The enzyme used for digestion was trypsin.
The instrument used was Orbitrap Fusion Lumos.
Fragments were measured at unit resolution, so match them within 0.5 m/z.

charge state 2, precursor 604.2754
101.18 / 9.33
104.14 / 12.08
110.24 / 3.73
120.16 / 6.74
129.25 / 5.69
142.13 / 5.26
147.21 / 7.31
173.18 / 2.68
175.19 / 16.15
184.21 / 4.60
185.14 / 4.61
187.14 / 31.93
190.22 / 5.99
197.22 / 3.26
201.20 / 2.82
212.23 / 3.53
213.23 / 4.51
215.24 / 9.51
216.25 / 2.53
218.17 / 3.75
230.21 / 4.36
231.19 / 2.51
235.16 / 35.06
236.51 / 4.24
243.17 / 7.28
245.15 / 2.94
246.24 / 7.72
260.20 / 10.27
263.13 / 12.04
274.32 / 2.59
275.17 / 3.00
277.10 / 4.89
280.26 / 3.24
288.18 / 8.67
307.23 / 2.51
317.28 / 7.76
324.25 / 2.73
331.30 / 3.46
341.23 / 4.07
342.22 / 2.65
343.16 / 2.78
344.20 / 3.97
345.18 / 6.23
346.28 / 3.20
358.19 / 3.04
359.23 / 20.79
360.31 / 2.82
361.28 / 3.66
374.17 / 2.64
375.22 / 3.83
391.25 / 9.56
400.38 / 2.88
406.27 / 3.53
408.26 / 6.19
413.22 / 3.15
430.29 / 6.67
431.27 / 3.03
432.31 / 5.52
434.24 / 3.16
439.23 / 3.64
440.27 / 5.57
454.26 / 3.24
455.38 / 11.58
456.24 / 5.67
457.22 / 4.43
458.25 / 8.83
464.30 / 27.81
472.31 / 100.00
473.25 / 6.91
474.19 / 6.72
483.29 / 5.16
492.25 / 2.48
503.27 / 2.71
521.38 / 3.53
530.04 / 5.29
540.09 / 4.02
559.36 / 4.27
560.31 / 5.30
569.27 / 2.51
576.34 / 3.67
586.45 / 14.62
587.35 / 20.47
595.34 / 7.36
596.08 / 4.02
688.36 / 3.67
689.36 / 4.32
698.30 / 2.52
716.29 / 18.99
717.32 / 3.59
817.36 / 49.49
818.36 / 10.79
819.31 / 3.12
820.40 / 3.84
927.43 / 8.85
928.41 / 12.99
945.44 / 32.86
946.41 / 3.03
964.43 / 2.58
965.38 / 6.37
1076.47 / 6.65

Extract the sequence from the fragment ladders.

The precursor's neutral mass is 1206.536 Da, given m/z 604.2754 and charge 2+.

y series, reading in from the C-terminus, initial value water plus a proton (19.018):
y1 175.19: +156.17 = R
y2 274.32: +99.13 = V
y3 375.22: +100.90 = T
y4 472.31: +97.09 = P
y5 587.35: +115.04 = D
y6 716.29: +128.94 = E
y7 817.36: +101.07 = T
y8 945.44: +128.08 = K/Q
y9 1076.47: +131.03 = M
Step from the final y ion to the whole peptide (MH+): 131.07 = M

Reading from the N-terminal end, the b series starts at a proton (1.007):
b2 263.13: +262.12 = a gap that fits D + F, or D + M(+15.99), or M + M, or V + Y (order open)
b3 391.25: +128.12 = K/Q
b4 492.25: +101.00 = T

The peptide assignment is MMQTEDPTVR, for which the calculated mass is 1206.537 Da. These steps cannot tell K from Q.

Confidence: confident, 99%
What each peak is:
y4	472.31
y7	817.36
a2	235.16
y8	945.44
a4 or y8-H2O²⁺	464.30
y5	587.35
y6	716.29
y1	175.19
y8-NH3	928.41
b2	263.13
y4-NH3	455.38
y7 M+1	818.36
b3	391.25
y8-H2O	927.43
y9	1076.47
y3	375.22
y6 M+1	717.32
y4-H2O	454.26
y3-NH3	358.19
y8 M+1	946.41
b2-H2O	245.15
b3-NH3	374.17
y2	274.32
b4	492.25